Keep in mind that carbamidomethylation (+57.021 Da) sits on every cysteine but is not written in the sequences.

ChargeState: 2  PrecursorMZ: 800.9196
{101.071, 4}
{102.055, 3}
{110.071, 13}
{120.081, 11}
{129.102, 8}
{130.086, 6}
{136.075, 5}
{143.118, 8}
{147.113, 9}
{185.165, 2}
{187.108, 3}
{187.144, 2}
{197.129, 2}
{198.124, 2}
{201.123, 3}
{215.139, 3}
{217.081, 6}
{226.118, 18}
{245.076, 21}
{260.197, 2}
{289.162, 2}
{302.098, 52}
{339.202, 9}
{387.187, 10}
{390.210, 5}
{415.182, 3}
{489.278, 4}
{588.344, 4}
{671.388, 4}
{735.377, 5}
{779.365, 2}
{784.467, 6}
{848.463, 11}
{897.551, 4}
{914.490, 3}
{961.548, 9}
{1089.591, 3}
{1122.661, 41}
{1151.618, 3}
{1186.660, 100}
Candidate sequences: {"DEGIPQILM(+15.99)VVTGGR": 0.99}
Mods: oxidation on M9
Theoretical neutral mass: 1599.8290 Da
Precursor error: -2.7 ppm
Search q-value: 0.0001
Source protein: Uncharacterized protein col6a3 isoform X1 (col6a3, A0AC58GGD6)
Protein positions: 12313-12327
Organism: Danio rerio
Neutral mass: 1599.825 Da
Order taken from the database: D1-E2, P5-Q6, G13-R15
Ion assignments:
289.162  y3+
390.210  y4+
489.278  y5+
588.344  y6+
735.377  y7+
848.463  y8+
961.548  y9+
1186.660  y11+
245.076  b2+
302.098  b3+
415.182  b4+
784.467  y8-CH4SO+
897.551  y9-CH4SO+
1122.661  y11-CH4SO+
217.081  a2+
387.187  a4+
198.124  internal PQ-CO
201.123  internal VT
226.118  internal PQ
339.202  internal IPQ
101.071  imm Q
102.055  imm E

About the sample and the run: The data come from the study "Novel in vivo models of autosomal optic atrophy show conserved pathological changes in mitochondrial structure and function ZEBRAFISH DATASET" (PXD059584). Sample origin: Danio rerio. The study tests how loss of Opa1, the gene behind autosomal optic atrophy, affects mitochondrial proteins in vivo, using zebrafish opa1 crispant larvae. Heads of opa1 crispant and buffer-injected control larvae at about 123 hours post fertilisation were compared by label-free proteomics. Experimental condition: material: larval heads. The peptides come from proteins digested with trypsin. Source instrument: Q Exactive. These are deconvoluted peaks, so an ion of higher charge, the precursor included, can appear at its 1+ m/z.